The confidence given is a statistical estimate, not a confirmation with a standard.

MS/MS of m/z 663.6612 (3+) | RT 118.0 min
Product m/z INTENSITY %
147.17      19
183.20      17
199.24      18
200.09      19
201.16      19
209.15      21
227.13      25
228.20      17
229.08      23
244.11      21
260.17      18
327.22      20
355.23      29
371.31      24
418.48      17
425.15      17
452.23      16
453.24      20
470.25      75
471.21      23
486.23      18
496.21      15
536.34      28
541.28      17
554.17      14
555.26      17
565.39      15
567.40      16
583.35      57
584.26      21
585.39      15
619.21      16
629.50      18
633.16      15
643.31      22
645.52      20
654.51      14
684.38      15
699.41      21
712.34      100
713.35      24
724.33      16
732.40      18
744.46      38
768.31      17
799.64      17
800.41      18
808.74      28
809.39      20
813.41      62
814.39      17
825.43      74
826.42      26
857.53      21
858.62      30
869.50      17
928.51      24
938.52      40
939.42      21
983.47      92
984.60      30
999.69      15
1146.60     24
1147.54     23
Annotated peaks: 147.17 (y1), 260.17 (y2), 536.34 (y4), 699.41 (y5), 813.41 (y6), 983.47 (y8), 1146.60 (y9), 227.13 (b2), 355.23 (b3), 470.25 (b4), 583.35 (b5), 712.34 (b6), 209.15 (b2-H2O), 452.23 (b4-H2O), 453.24 (b4-NH3), 825.43 (b7-H2O), 199.24 (a2), 327.22 (a3), 684.38 (a6), 471.21 (b4 isotope), 584.26 (b5 isotope), 713.35 (b6 isotope), 814.39 (y6 isotope), 984.60 (y8 isotope)
Peptide: (ac)-IAQDLEMYGINYFEIK (fairly high, 85%)
Modified residues: acetylation on the N-terminus | Molecular formula: C92H137N19O28S | Calculated monoisotopic mass: 1987.9601 Da | Precursor mass error: +0.8 ppm | Intensity explained: 52% | Bonds covered: 12 of 15 | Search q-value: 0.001 | Observed mass: 1987.962 Da | Residues the ladder does not order: I1-A2, G9-I10, F13-E14

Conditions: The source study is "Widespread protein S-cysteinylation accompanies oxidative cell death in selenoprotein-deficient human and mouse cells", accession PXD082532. Species in the dataset: Homo sapiens and Mus musculus. Recorded for this sample: extract: in-gel tryptic digest. The proteins were cleaved with trypsin. Instrument: Orbitrap Fusion Lumos (fragmentation by HCD). Fragment m/z values are accurate only to about 0.5.